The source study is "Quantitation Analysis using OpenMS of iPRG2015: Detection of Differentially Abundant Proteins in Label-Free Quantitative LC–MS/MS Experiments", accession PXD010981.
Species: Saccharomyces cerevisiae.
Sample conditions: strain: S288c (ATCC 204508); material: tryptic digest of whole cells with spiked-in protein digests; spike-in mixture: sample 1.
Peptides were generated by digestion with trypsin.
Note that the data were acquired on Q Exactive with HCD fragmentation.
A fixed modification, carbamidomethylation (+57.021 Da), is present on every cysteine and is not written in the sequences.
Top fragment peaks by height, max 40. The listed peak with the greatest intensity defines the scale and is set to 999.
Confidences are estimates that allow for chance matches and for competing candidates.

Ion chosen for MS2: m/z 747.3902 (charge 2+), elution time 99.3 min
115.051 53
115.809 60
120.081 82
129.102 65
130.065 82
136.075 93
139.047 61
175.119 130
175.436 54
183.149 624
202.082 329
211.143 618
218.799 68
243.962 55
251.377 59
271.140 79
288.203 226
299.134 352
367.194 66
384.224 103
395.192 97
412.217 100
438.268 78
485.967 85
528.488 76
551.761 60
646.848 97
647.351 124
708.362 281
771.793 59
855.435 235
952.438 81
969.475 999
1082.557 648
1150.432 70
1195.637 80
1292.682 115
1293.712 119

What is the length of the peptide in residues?
The peptide has 12 residues.

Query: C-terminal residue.
Arginine [R].

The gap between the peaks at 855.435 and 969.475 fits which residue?
The residue matching the gap of 114.040 is asparagine (N), residue mass 114.043.

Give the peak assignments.
y1 +R = 175.119, y2 +L = 288.203, y5 +YQE = 708.362, y6 +F = 855.435, y7 +N = 969.475, y8 +I = 1082.557, y9 +L = 1195.637, y10 +P = 1292.682, y10^2 = 646.848, b2 +SN = 202.082, b3 +P = 299.134, b4 +L = 412.217, y7-NH3 = 952.438, b4-NH3 = 395.192, a3 = 271.140, a4 = 384.224, internal PL-CO = 183.149, internal PL = 211.143, internal NPLI = 438.268, immonium F = 120.081, immonium Y = 136.075, y10^2 13C = 647.351

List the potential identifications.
{"SNPLINFYQELR": "99%"}

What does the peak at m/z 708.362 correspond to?
m/z 708.362, ion y5, the last 5 residues (YQELR), charge 1+.

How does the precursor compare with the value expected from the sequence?
The computed m/z is 747.3910; the error is therefore -1.1 ppm.